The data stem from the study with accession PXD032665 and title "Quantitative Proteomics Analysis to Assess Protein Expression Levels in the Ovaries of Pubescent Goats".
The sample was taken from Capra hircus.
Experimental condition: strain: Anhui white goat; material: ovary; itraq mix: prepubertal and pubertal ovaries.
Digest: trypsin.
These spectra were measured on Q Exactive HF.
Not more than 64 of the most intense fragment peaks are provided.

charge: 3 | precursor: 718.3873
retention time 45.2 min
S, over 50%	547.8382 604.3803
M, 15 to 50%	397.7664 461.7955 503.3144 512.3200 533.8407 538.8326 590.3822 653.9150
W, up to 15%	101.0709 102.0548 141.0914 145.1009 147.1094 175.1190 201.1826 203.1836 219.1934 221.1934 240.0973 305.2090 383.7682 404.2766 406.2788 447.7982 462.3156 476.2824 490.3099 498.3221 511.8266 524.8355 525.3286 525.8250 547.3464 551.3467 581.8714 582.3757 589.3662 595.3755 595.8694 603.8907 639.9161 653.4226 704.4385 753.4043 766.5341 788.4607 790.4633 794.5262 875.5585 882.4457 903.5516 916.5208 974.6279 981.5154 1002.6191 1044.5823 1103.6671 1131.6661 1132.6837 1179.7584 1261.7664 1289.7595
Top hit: [+304.2054]-VFSDEVQQQAQLSTIR (probable, 90%)
Modified residues: an iTRAQ 8-plex tag on the N-terminus | Monoisotopic mass: 2152.1431 Da | Error: -1.4 ppm | Intensity explained: 10% | Bonds covered: 11 of 15 | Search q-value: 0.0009 | Protein: Eukaryotic translation initiation factor 3 subunit L (EIF3L, A0A8C2SG83) | Organism: Capra hircus | Neutral mass: 2152.140 Da
Fragment matches: imm. Q 101.0709, imm. E 102.0548, y1 175.1190, b1 404.2766, y4 476.2824, b2 551.3467, y5 589.3662, b4 753.4043, y7 788.4607, b5 882.4457, y8 916.5208, b6 981.5154, y9 1044.5823